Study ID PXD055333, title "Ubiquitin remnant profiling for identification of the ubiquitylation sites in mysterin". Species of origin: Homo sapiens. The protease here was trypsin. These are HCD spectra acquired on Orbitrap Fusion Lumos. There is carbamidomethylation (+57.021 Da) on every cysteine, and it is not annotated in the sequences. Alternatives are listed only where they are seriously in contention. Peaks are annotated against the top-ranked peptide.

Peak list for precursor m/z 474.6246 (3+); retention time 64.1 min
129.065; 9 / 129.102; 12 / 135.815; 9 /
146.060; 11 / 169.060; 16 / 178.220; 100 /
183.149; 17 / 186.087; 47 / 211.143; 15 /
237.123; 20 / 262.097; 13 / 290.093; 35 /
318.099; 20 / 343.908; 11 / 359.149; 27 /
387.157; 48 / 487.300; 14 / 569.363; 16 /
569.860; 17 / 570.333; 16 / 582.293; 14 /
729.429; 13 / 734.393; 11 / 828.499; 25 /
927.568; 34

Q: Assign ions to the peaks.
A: 169.060 (b2-NH3), 186.087 (b2), 487.300 (y4), 569.363 (y9²⁺), 569.860 (y9²⁺ 13C), 729.429 (y5), 828.499 (y6), 927.568 (y7)

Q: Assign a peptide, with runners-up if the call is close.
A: GQVPLVVK[GG]ALQR (secure)

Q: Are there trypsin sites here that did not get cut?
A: No.

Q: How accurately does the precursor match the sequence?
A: The mass error is +0.4 ppm, as the calculated m/z is 474.6244.

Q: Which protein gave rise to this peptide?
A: Cullin-associated NEDD8-dissociated protein 2 (CAND2, O75155), residues 432 to 443.

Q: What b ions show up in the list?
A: b2.